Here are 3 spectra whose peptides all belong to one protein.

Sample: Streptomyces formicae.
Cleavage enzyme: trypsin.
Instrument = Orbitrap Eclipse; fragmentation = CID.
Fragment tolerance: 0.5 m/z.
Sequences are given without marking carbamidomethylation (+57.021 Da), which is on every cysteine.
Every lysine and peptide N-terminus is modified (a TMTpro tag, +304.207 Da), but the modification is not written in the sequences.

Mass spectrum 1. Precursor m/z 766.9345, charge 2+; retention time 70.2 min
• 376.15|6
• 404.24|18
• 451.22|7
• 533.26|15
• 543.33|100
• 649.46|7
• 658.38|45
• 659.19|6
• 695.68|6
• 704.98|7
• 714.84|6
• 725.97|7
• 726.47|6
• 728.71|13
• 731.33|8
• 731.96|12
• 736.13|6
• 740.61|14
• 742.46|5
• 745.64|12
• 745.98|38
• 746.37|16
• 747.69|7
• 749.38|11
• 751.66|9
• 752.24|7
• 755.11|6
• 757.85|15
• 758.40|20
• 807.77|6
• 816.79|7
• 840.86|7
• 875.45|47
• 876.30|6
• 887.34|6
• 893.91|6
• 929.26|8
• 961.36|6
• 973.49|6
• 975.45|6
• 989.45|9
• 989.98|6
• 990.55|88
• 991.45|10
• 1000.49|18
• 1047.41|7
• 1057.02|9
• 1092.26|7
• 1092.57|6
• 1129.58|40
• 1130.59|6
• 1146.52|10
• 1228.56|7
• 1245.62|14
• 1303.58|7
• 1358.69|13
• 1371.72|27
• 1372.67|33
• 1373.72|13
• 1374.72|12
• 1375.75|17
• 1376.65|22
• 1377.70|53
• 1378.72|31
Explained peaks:
* 404.24 = b1
* 533.26 = b2
* 543.33 = y5
* 658.38 = y6
* 659.19 = y6 M+1
* 742.46 = b4-18
* 757.85 = precursor-18(2+)
* 875.45 = b5
* 876.30 = b5 M+1
* 887.34 = y8
* 973.49 = b6-17
* 990.55 = b6
* 991.45 = b6 M+1
* 1000.49 = y9
* 1047.41 = b7
* 1129.58 = y10
* 1130.59 = y10 M+1
* 1146.52 = b8
* 1228.56 = b9-17
* 1245.62 = b9
* 1358.69 = b10
Match: VELNDDGVVLR (confidence 0.99)

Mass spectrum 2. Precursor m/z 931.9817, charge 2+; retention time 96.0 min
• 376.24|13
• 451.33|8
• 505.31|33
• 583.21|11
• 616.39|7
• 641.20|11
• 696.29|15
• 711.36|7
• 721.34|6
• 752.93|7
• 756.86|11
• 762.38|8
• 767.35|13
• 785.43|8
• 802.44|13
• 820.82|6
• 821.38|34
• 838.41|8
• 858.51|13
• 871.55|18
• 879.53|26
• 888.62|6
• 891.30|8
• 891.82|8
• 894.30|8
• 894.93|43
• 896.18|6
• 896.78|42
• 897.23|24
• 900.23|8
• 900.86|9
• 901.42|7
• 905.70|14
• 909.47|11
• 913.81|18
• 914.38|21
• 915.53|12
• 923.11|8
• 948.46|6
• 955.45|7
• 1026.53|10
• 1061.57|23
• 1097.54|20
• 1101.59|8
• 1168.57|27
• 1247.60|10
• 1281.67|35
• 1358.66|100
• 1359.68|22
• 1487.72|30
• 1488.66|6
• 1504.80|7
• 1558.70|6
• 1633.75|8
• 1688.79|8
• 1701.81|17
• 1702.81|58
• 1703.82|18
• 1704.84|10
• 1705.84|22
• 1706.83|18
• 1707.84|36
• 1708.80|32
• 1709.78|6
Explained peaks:
* 376.24 = b1
* 505.31 = b2
* 616.39 = y5
* 762.38 = b4
* 785.43 = y6-17
* 802.44 = y6
* 923.11 = precursor-18(2+)
* 948.46 = b5
* 1061.57 = b6
* 1101.59 = y8
* 1247.60 = b7
* 1358.66 = y10
* 1359.68 = y10 M+1
* 1487.72 = y11
* 1488.66 = y11 M+1
* 1504.80 = b9
* 1688.79 = b11
Match: AEPCWLWQELAR (confidence 0.99)

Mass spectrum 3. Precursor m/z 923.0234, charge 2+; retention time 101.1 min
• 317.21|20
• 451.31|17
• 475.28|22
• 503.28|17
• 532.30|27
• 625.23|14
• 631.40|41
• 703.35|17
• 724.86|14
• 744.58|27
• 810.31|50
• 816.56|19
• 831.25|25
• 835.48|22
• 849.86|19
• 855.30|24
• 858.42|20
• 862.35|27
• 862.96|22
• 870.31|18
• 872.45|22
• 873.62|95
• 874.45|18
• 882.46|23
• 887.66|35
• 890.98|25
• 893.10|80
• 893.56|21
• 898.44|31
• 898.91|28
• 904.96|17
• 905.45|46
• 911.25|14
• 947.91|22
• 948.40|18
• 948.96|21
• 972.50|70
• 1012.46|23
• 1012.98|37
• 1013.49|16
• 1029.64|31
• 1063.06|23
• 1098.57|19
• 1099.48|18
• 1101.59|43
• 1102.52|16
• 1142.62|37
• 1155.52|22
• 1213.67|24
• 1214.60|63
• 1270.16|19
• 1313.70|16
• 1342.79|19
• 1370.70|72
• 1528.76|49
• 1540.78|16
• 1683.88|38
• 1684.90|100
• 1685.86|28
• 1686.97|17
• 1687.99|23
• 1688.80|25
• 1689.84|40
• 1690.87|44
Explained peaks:
* 317.21 = y3
* 475.28 = b2
* 503.28 = y5
* 532.30 = b3
* 631.40 = b4
* 703.35 = y7
* 744.58 = b5
* 816.56 = y8
* 873.62 = b6
* 874.45 = b6 M+1
* 898.44 = y9-17
* 972.50 = y10
* 1029.64 = b8
* 1101.59 = y11
* 1102.52 = y11 M+1
* 1142.62 = b9
* 1213.67 = b10
* 1214.60 = y12
* 1313.70 = y13
* 1342.79 = b11
* 1370.70 = y14
* 1528.76 = b13
Match: GLGVLEGVLAEADAAR (confidence 0.99)

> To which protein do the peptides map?
Acetylornithine aminotransferase (KY5_0298c, A0A291Q1E7).

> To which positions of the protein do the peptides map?
GLGVLEGVLAEADAAR (397-412), VELNDDGVVLR (481-491), AEPCWLWQELAR (492-503).

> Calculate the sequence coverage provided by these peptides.
39 of its 560 residues (7%).